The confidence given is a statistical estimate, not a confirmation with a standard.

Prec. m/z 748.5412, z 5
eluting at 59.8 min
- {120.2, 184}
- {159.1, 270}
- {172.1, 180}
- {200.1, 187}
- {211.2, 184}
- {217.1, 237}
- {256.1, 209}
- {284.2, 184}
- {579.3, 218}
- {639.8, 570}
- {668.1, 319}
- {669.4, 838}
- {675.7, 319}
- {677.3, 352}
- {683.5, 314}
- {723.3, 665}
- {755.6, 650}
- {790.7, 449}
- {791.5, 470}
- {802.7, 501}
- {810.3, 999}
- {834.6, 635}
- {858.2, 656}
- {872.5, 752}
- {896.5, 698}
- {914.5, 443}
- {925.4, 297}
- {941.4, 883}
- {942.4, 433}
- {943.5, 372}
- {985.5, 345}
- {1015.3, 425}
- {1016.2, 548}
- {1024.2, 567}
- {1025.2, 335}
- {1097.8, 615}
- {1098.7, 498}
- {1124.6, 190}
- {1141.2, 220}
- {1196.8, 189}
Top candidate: QAPQVHVDHEVAHGPESDLFSETSSIMSGSEMSGR (90%)
Precursor error: +0.3 ppm
Share of listed intensity explained: 32%
Cleavages seen: 7 of 34
Residues the ladder does not order: Q1-A2, P3-L19, S21-I26, G29-S30, E31-R35
Assigned peaks: 120.2: imm(F) | 172.1: a2 | 200.1: b2 | 579.3: y5 | 723.3: y7 | 810.3: y8 | 941.4: y9 | 942.4: y9 iso1 | 1024.2: b19 2+ | 1097.8: b20 2+ | 1124.6: b10-NH3 or y11-NH3 | 1141.2: b21 2+ or b32 3+ | 1196.8: b22-H2O 2+

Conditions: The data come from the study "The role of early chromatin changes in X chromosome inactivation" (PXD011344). Sample origin: Mus musculus. Sample conditions: strain: TX1072 female embryonic stem cell line or derived clone; material: embryonic stem cell nuclear extract; extract: anti-FLAG immunoprecipitation, on-bead digest. The proteins had been digested by trypsin. Precursors were fragmented using HCD; instrument: Orbitrap Fusion. Fragments were measured at unit resolution, so match them within 0.5 m/z.